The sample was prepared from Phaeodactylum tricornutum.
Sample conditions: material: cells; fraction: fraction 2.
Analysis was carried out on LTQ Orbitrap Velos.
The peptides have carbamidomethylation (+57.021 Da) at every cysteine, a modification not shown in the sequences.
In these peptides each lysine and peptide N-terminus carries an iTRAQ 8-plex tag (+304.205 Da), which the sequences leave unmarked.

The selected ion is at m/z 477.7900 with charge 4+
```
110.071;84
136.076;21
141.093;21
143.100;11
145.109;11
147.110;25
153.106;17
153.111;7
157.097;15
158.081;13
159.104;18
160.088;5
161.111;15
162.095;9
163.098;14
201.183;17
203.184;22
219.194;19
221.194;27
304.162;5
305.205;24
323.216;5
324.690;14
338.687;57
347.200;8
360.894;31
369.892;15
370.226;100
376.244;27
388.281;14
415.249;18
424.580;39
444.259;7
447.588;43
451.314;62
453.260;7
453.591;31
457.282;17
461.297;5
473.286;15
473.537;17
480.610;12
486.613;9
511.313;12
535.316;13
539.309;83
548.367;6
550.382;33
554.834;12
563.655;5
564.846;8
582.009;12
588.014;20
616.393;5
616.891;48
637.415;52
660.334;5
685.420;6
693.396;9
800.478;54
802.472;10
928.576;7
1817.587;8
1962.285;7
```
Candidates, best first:
- AYHKYSVK | secure
Molecular formula: C68[13C]21H142N21[15N]3O21
Monoisotopic mass: 1907.1397 Da
Precursor mass error: -4.6 ppm
Backbone bonds with an ion: 7 of 7
Precursor neutral mass: 1907.131 Da
Residues the ladder does not order: none
Annotated peaks:
- 451.314: y1
- 550.382: y2
- 637.415: y3
- 800.478: y4
- 616.891: y5++
- 685.420: y6++
- 457.282: y6+++
- 376.244: b1
- 539.309: b2
- 338.687: b3++
- 554.834: b4++
- 370.226: b4+++
- 424.580: b5+++
- 453.591: b6+++
- 486.613: b7+++
- 511.313: a2
- 473.286: prec-H2O++++
- 473.537: prec-NH3++++
- 110.071: imm. H
- 136.076: imm. Y
- 305.205: cleaved tag